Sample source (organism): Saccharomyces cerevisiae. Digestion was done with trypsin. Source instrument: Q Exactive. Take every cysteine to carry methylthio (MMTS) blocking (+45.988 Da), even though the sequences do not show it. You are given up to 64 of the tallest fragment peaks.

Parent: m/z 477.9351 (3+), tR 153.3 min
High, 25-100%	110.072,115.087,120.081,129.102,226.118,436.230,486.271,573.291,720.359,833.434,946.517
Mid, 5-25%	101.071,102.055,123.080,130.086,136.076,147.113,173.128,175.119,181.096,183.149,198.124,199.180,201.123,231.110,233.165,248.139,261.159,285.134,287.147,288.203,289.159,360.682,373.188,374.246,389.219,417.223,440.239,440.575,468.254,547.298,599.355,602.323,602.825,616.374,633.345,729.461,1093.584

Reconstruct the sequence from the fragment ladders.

Neutral precursor mass: 1430.783 Da, from m/z 477.9351 at charge 3+.

y ladder, read from the C-terminal end, beginning with water plus a proton (19.018):
y1 175.119: +156.101 = R
y2 289.159: +114.040 = N
y3 436.230: +147.071 = F
y4 573.291: +137.061 = H
y5 720.359: +147.068 = F
y6 833.434: +113.075 = L/I
y7 946.517: +113.083 = L/I
y8 1093.584: +147.067 = F
Remaining mass between the last y ion and MH+: 338.21 = an unresolved gap

b ladder, read from the N-terminal end, beginning with a proton (1.007):
b 486.271: +485.264 = an unresolved gap
b 599.355: +113.084 = L/I

These steps get as far as [338.21 Da]FLLFHFNR, leaving the gaps open. Mass does not tell L from I, so L stands for either.

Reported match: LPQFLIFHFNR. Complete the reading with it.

338.21 = LPQ (calculated 338.195)
The peptide's calculated mass is 1430.782 Da.

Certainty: 99%
Peak identities: immonium Q (101.07); immonium H (110.07); immonium F (120.08); y1 (175.12); a2 (183.15); internal PQ-CO (198.12); internal PQ (226.12); internal FL-CO (233.17); internal FL (261.16); internal FH (285.13); y4 2+ (287.15); y2 (289.16); y5 2+ (360.68); internal PQF (373.19); internal FLI (374.25); internal QFL (389.22); y6 2+ (417.22); y3 (436.23); y10 3+ (440.24); y10 3+ isotope (440.58); b4-H2O (468.25); b4 (486.27); y8 2+ (547.30); y4 (573.29); b5 (599.36); y9-NH3 2+ (602.83); y5 (720.36); y6 (833.43); y7 (946.52); y8 (1093.58)